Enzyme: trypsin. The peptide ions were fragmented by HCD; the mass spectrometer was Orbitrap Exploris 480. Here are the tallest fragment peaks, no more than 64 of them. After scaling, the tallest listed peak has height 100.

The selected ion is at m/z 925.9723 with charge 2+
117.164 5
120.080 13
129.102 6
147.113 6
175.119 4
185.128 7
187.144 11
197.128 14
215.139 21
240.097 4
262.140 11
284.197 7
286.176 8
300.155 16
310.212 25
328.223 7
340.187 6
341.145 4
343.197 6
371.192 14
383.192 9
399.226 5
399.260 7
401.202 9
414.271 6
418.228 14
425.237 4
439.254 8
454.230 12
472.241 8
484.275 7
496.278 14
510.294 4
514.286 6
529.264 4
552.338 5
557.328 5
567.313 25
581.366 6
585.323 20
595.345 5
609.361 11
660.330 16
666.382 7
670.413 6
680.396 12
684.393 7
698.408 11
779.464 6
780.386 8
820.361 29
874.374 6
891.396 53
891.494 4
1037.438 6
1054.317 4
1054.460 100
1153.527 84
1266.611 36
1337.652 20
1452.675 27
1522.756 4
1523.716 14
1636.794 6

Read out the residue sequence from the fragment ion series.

The precursor is at m/z 925.9723, its charge is 2+, and its neutral mass is 1849.930 Da.

y ladder as read from the C-terminus, with water plus a proton (19.018) as the base:
y1 147.113: +128.095 = K
y2 262.140: +115.027 = D
y ion 418.228: +156.088 = a gap that may be R, or G + V (this step gives no order)
y ion 660.330: +242.102 = a gap that may be N + Q (this step gives no order)
y ion 820.361: +160.031 = C(+57.02)
y ion 891.396: +71.035 = A
y ion 1054.460: +163.064 = Y
y ion 1153.527: +99.067 = V
y ion 1266.611: +113.084 = L/I
y ion 1337.652: +71.041 = A
y ion 1452.675: +115.023 = D
y ion 1523.716: +71.041 = A
y ion 1636.794: +113.078 = L/I
Intact peptide (MH+) less the final y ion: 214.14 = a gap that may be L/I + T (this step gives no order)

b series | from N-terminus | start H+ (1.007):
b2 215.139: +214.132 = a gap that may be L/I + T (this step gives no order)
b3 328.223: +113.084 = L/I
b4 399.260: +71.037 = A
b5 514.286: +115.026 = D
b6 585.323: +71.037 = A
b7 698.408: +113.085 = L/I

Sequence with mass gaps: [214.132]LADALVYAC[Carbamidomethyl][242.102][156.088]DK. Each L may be isoleucine.

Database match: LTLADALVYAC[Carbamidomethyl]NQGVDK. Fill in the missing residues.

214.132: LT, 214.132 by calculation
242.102: NQ, 242.102 by calculation
156.088: GV, 156.090 by calculation
The whole peptide comes to 1849.924 Da, against 1849.930 measured.

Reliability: 99%
Interpreted peaks:
* 129.102 = y1-H2O
* 147.113 = y1
* 185.128 = LA internal
* 187.144 = a2
* 197.128 = b2-H2O
* 215.139 = b2
* 262.140 = y2
* 284.197 = ALV internal
* 286.176 = TLA internal
* 300.155 = LAD internal
* 310.212 = b3-H2O
* 328.223 = b3
* 343.197 = y3-H2O
* 371.192 = LADA internal
* 399.226 = DALV internal
* 399.260 = b4
* 401.202 = y4-NH3
* 418.228 = y4
* 496.278 = b5-H2O
* 514.286 = b5
* 529.264 = y5-NH3
* 557.328 = a6
* 567.313 = b6-H2O
* 585.323 = b6
* 660.330 = y6
* 670.413 = a7
* 680.396 = b7-H2O
* 698.408 = b7
* 779.464 = b8-H2O
* 820.361 = y7
* 874.374 = y8-NH3
* 891.396 = y8
* 1037.438 = y9-NH3
* 1054.460 = y9
* 1153.527 = y10
* 1266.611 = y11
* 1337.652 = y12
* 1452.675 = y13
* 1523.716 = y14
* 1636.794 = y15